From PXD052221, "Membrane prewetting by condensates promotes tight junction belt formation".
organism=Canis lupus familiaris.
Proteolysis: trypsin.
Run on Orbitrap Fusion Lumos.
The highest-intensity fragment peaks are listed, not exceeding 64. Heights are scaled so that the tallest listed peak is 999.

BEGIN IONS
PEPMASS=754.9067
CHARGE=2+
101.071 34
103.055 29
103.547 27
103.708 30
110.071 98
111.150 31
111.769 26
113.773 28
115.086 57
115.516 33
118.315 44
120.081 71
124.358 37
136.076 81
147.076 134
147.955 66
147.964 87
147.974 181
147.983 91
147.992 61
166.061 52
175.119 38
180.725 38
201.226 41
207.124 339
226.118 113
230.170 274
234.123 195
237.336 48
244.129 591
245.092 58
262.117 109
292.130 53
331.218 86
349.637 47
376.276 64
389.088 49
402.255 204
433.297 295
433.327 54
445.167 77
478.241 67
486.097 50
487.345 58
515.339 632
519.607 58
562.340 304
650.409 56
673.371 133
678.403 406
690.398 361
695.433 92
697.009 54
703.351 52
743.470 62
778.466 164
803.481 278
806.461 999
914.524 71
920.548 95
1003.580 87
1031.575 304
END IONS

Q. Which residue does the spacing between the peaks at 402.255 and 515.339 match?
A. The residue matching the gap of 113.084 is leucine or isoleucine (L/I), residue mass 113.084.

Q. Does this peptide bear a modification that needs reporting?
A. Yes, the peptide carries a TMT 6/10/11-plex tag on the N-terminus.

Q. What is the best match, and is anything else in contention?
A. [TMT6plex]-TAIYQPQPHPQ - 0.99

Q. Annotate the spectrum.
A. 101.07 is imm. Q; 110.07 is imm. H; 136.08 is imm. Y; 147.08 is y1; 226.12 is y2-H2O; 230.17 is whole tag; 244.13 is y2; 292.13 is int. YQ; 331.22 is b1; 402.26 is b2; 478.24 is y4; 487.35 is a3; 515.34 is b3; 650.41 is a4; 678.40 is b4; 703.35 is y6; 778.47 is a5; 806.46 is b5; 1003.58 is a7; 1031.58 is b7

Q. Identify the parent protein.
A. Fibronectin (FN1, Q28275), residues 268 to 278 (other genes whose proteins hold it: 2).